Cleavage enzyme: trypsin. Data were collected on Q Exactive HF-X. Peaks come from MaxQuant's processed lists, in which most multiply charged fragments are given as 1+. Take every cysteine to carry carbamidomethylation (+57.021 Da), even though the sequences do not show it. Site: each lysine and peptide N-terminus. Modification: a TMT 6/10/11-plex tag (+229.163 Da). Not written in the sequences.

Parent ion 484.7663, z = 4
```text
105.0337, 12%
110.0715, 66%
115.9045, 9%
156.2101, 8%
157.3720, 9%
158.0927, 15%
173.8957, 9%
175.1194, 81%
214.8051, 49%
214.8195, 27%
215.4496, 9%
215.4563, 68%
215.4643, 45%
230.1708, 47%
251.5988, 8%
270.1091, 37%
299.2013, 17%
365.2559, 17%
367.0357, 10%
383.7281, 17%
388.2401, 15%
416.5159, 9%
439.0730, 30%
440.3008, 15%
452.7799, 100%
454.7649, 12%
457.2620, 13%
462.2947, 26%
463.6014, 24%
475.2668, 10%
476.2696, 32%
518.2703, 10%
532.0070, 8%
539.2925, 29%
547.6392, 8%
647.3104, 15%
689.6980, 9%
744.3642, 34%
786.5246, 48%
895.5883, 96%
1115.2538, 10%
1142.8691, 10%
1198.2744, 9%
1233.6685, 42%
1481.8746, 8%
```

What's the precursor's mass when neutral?
Multiplying (m/z − 1.00728) by 4 gives a neutral mass of 1935.036 Da.

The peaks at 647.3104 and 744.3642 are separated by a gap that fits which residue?
The difference is 97.0538, which corresponds to proline (P), residue mass 97.0528.

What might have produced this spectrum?
KAAGHPGDPESQQR
P(correct): 99%

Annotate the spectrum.
110.0715 imm H, 158.0927 y1-NH3+, 175.1194 y1+, 230.1708 cleaved tag, 270.1091 PGD internal, 365.2559 b3++, 462.2947 b5++, 518.2703 y4+, 647.3104 y5+, 744.3642 y6+, 786.5246 b4+

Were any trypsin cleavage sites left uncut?
The count is 1, after K1.